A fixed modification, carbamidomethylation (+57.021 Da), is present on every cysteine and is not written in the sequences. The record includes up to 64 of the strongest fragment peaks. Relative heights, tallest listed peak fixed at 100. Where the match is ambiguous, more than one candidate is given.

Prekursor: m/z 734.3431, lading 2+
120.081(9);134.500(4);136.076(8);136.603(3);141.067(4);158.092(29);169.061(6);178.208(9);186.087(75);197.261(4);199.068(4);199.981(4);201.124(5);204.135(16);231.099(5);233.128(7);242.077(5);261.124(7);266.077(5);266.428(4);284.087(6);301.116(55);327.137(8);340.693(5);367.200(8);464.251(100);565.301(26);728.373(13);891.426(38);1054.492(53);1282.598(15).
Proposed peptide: NADIYYYTPYGK
Chance of being right: 0.99
Competing matches: none close
Formula: C70H94N14O21; Explained intensity: 87%; Cleavages seen: 9 of 11; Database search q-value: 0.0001; Stretches of unproven order: N1-A2, G11-K12
Ion assignments: Y immonium (136.076), a2 (158.092), b2-NH3 (169.061), b2 (186.087), y2 (204.135), int. PY-CO (233.128), int. PY (261.124), b3-NH3 (284.087), b3 (301.116), int. YY (327.137), y3 (367.200), y4 (464.251), y5 (565.301), y6 (728.373), y7 (891.426), y8 (1054.492), y10 (1282.598)

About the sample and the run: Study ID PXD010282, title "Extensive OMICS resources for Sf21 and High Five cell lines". The study covers Spodoptera frugiperda and Trichoplusia ni. Recorded for this sample: strain: High Five; material: cells; extract: tryptic peptides, high pH reversed-phase prefractionated; method: MaxQuant Andromeda peak list, HCD FTMS. Digestion was done with trypsin. Where isotope peaks gave a fragment's charge, it was converted to its singly charged m/z.